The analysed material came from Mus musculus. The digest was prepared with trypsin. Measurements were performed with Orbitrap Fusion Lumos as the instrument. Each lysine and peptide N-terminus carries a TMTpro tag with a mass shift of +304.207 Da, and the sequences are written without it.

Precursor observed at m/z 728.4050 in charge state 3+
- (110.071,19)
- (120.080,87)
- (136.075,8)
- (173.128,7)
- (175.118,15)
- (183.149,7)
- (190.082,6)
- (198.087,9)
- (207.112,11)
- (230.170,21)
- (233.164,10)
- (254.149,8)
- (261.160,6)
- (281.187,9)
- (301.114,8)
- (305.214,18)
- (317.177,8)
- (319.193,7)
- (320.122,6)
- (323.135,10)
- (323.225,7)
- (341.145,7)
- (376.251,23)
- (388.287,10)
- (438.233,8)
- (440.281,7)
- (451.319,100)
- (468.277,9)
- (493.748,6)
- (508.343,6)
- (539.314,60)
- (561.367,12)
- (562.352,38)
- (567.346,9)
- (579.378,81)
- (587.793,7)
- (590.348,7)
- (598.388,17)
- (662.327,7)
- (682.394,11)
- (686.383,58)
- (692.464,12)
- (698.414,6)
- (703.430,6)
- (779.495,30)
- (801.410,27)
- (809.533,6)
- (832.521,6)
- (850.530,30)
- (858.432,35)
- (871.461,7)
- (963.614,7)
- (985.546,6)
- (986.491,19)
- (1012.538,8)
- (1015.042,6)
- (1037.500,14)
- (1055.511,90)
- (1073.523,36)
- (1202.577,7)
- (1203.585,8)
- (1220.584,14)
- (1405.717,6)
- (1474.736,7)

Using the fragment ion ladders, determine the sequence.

Precursor record: m/z 728.4050 | charge 3+ | neutral mass 2182.193 Da.

Reading the y ions from the C-terminus, with water plus a proton (19.018) as the start:
y1 451.319: +432.301 = K(+304.21)
y2 579.378: +128.059 = Q
y3 692.464: +113.086 = L/I
y4 779.495: +87.031 = S
y5 850.530: +71.035 = A
y6 963.614: +113.084 = L/I
The last y ion falls 1219.59 short of MH+, which corresponds to residues left unassigned

b series read N-terminus first; origin at a proton (1.007):
b1 376.251: +375.244 = A with the terminal +304.21
b2 539.314: +163.063 = Y
b3 686.383: +147.069 = F
b4 801.410: +115.027 = maybe D
b5 858.432: +57.022 = G
b6 986.491: +128.059 = Q
b7 1073.523: +87.032 = S
b8 1220.584: +147.061 = F

So far the sequence reads AYF(115.027 Da)GQSFLASLQK, with masses in place of the unread parts. L = Leu or Ile.

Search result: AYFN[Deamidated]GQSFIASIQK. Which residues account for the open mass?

115.027 = N[Deamidated] (calculated 115.027)
Peptide mass: 2182.192 Da (calculated).

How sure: 99%
Peaks accounted for: 451.319 y1, 579.378 y2, 692.464 y3, 779.495 y4, 850.530 y5, 963.614 y6, 376.251 b1, 539.314 b2, 686.383 b3, 801.410 b4, 858.432 b5, 986.491 b6, 1073.523 b7, 1220.584 b8, 561.367 y2-H2O, 562.352 y2-NH3, 832.521 y5-H2O, 1055.511 b7-H2O, 1202.577 b8-H2O, 233.164 internal FI-CO, 261.160 internal FI, 301.114 internal N[Deamidated]GQ, 320.122 internal FN[Deamidated]G, 120.080 imm. F, 136.075 imm. Y, 305.214 tag ion, 1203.585 b8-H2O 13C